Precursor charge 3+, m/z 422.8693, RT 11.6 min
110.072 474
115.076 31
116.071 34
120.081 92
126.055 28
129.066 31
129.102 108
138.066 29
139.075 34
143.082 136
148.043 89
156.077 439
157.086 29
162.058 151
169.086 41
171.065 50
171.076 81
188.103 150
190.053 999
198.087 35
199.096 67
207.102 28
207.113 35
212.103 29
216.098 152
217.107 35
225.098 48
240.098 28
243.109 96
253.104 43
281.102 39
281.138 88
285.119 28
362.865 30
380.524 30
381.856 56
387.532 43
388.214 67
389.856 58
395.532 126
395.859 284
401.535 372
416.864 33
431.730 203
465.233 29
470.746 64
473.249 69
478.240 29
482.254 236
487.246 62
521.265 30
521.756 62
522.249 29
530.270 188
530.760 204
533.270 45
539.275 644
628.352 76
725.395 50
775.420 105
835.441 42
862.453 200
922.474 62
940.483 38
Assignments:
156.08: y1 +H
243.11: y2 +S
628.35: y5 +TRK
775.42: y6 +F
388.21: y6^2
862.45: y7 +S
431.73: y7^2
482.25: y8^2 +T
539.28: y9^2 +N
190.05: b1 +(ac)-M(ox)
138.07: y1-H2O
225.10: y2-H2O
473.25: y8-H2O^2
530.27: y9-H2O^2
530.76: y9-NH3^2
240.10: b2-CH4SO
162.06: a1
401.54: parent-CH4SO^3
416.86: parent-H2O^3
188.10: internal NT-CO
198.09: internal NT-H2O
216.10: internal NT
110.07: immonium H
120.08: immonium F
Peptide: (ac)-M(ox)NTSFTRKSH (99%)
Monoisotopic mass: 1265.5823 Da
Mass error: +3.0 ppm
Intensity explained: 69%
Bonds covered: 7 of 9
Species: Mus musculus
Measured neutral mass: 1265.586 Da
Order taken from the database: T6-K8

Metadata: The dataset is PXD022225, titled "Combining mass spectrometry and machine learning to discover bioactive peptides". Sample organism: Mus musculus. Sample details: material: brain; strain: C57BL/KS; genotype: Lepr db/+; health: lean control; time: age 15 weeks. The peptides under study were measured in the absence of a protease digestion step. MS/MS fragmentation: HCD.